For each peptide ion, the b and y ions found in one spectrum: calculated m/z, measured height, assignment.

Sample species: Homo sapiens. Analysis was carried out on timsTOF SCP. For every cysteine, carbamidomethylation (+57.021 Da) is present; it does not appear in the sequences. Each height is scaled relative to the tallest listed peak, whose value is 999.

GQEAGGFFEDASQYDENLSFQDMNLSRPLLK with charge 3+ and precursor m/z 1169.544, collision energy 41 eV
```text
1430.677/864 [y24++]
1235.108/884 [y21++]
794.347/395 [b8+]
470.334/229 [y4+]
386.167/999 [b4+]
315.130/364 [b3+]
```

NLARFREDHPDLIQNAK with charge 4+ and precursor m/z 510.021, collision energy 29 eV
```text
853.442/427 [b14++]
801.446/471 [y7+]
789.413/480 [b13++]
732.871/84 [b12++]
686.420/361 [y6+]
676.329/312 [b11++]
573.336/260 [y5+]
570.289/814 [b9++]
518.283/484 [y9++]
501.759/999 [b8++]
460.251/484 [y4+]
449.753/511 [y8++]
379.725/502 [b6++]
343.713/599 [y6++]
332.193/427 [y3+]
218.150/304 [y2+]
```

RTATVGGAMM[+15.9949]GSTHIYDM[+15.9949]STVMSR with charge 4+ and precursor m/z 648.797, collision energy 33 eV
```text
1105.465/728 [y9+]
942.402/173 [y8+]
874.376/715 [y15++]
845.430/222 [b9+]
827.375/333 [y7+]
800.858/62 [y14++]
714.389/423 [b8+]
680.340/513 [y6+]
678.308/700 [y11++]
643.352/312 [b7+]
619.287/548 [b13++]
586.331/895 [b6+]
529.309/597 [b5+]
492.260/999 [y4+]
430.241/278 [b4+]
293.669/694 [b6++]
```

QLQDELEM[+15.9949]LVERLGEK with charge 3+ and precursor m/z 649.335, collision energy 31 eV
```text
943.557/395 [y8+]
852.927/599 [y14++]
788.898/417 [y13++]
731.405/481 [y6+]
666.863/529 [y11++]
610.321/48 [y10++]
545.800/614 [y9++]
370.208/470 [b3+]
301.685/999 [y5++]
```

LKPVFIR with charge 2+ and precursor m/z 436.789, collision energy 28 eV
```text
759.488/385 [y6+]
631.393/999 [y5+]
585.376/485 [b5+]
534.340/295 [y4+]
435.271/599 [y3+]
339.239/528 [b3+]
242.186/466 [b2+]
```

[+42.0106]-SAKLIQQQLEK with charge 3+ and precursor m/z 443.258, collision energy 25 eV
```text
599.861/439 [y10++]
591.330/227 [b10++]
564.343/999 [y9++]
555.350/415 [b5+]
526.809/215 [b9++]
500.295/337 [y8++]
470.267/233 [b8++]
443.753/485 [y7++]
442.266/229 [b4+]
387.211/271 [y6++]
278.179/263 [b5++]
```

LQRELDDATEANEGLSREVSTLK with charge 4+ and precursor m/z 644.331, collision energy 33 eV
```text
1024.511/122 [y19++]
941.469/320 [b8+]
870.432/313 [b7+]
817.423/591 [y15++]
755.405/449 [b6+]
702.378/748 [y13++]
678.823/231 [b12++]
666.859/523 [y12++]
640.378/360 [b5+]
547.345/544 [y5+]
521.762/992 [b9++]
471.238/809 [b8++]
448.277/734 [y4+]
435.719/999 [b7++]
378.206/985 [b6++]
```

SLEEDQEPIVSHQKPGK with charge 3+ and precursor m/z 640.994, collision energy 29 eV
```text
1090.637/510 [y10+]
880.500/296 [y8+]
860.929/606 [y15++]
796.407/765 [y14++]
781.432/214 [y7+]
731.886/523 [y13++]
694.399/400 [y6+]
674.373/427 [y12++]
610.343/482 [y11++]
574.235/772 [b5+]
545.822/999 [y10++]
459.209/407 [b4+]
347.703/599 [y6++]
330.166/765 [b3+]
301.187/648 [y3+]
```

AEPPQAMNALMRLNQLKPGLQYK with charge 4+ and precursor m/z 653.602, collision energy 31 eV
```text
1301.758/554 [y11+]
839.372/532 [b8+]
833.488/543 [y7+]
705.393/749 [y6+]
608.340/271 [y5+]
438.235/999 [y3+]
```